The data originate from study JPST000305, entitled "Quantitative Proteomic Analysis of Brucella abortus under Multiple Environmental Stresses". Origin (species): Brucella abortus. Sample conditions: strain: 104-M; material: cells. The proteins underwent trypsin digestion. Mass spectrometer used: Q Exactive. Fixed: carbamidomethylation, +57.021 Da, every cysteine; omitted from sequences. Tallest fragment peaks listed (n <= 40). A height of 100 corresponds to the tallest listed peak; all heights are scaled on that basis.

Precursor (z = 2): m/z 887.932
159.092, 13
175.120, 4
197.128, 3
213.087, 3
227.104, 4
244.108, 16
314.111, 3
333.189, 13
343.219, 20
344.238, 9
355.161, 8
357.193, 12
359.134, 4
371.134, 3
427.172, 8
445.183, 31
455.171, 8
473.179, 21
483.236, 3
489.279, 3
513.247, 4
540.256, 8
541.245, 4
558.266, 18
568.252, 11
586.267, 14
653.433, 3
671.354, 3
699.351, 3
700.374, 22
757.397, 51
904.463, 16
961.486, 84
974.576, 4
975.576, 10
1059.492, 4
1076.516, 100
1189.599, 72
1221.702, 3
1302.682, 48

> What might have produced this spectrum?
  GGDGWLIDGFGPNGVSAR 0.99

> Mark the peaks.
159.092 immonium W | 175.120 y1 | 244.108 internal GW | 333.189 y3 | 357.193 internal GWL | 359.134 internal DGW | 445.183 a5 | 455.171 b5-H2O | 473.179 b5 | 489.279 y5 | 558.266 a6 | 568.252 b6-H2O | 586.267 b6 | 671.354 a7 | 699.351 b7 | 700.374 y7 | 757.397 y8 | 904.463 y9 | 961.486 y10 | 1059.492 y11-NH3 | 1076.516 y11 | 1189.599 y12 | 1302.682 y13